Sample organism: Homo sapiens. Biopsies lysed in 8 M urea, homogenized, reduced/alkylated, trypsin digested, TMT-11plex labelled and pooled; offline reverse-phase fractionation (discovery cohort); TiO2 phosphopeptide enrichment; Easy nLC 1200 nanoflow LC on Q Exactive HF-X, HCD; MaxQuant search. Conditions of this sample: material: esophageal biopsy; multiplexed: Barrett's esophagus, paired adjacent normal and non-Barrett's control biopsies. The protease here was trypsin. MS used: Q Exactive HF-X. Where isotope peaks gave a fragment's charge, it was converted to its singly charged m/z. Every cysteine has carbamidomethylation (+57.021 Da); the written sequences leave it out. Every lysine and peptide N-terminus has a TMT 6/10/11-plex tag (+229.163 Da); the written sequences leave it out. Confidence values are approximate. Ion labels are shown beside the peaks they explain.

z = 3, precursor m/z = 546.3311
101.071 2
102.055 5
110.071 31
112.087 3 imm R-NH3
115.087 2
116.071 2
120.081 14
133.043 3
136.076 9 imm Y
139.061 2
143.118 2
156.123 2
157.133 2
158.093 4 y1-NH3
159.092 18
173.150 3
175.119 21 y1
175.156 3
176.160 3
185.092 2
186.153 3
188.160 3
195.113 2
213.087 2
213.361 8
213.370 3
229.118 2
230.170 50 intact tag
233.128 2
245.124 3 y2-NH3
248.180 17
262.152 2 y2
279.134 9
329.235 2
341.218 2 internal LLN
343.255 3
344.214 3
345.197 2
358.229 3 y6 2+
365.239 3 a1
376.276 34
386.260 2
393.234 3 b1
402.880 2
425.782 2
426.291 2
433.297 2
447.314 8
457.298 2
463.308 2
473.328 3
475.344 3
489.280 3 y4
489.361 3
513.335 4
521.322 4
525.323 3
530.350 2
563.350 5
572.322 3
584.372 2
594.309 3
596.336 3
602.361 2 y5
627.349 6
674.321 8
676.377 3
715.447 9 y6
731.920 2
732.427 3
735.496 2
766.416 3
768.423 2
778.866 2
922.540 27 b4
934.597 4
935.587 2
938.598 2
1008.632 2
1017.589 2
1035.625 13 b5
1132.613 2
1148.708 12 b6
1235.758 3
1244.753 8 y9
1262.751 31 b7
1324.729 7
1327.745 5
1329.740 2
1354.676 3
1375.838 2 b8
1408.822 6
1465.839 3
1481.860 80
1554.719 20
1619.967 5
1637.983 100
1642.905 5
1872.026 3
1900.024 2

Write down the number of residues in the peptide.
10 amino acid residues.

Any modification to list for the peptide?
Nope.

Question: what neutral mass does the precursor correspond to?
It is 1635.971 Da, since (m/z − 1.00728) × 3 gives that value.

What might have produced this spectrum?
  YGKDLLNLSR (confidence 99%)

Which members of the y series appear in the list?
y1, y2, y4, y5, y6 and y9.

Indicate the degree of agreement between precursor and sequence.
Error in ppm: +0.1 (calculated m/z 546.3311).

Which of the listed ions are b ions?
b1, b4, b5, b6, b7 and b8.